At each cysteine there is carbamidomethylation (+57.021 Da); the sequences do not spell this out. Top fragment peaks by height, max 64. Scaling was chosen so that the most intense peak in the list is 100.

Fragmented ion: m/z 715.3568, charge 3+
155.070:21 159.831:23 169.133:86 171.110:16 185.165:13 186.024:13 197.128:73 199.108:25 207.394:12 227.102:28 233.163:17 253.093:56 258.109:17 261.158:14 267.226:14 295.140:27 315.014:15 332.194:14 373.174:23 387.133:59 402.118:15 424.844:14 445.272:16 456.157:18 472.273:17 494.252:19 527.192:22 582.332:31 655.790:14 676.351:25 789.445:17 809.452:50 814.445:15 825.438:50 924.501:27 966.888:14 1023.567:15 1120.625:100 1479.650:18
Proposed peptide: EGAM[Oxidation]SAQLGYPVVGWHIANK 90%
Mods: oxidation on M4
Calculated monoisotopic mass: 2143.0521 Da
Mass error: -1.6 ppm
Share of listed intensity explained: 36%
Bond coverage: 9 of 19
Protein match: Dystroglycan 1 (DAG1, Q14118)
Species: Homo sapiens
Interpreted peaks: b3 258.11; y2 261.16; y3 332.19; b4-H2O 387.13; y4 445.27; internal GWHI 494.25; y5 582.33; internal PVVGWH 676.35; y7 825.44; y8 924.50; y9 1023.57; y10 1120.63

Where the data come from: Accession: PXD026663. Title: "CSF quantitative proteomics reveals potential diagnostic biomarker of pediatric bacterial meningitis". The biological material was derived from Homo sapiens. The sample: material: cerebrospinal fluid. The proteins were cleaved with trypsin. Instrument of acquisition: Q Exactive. Processing: isotope clusters collapsed and converted to charge 1; other peaks left as measured.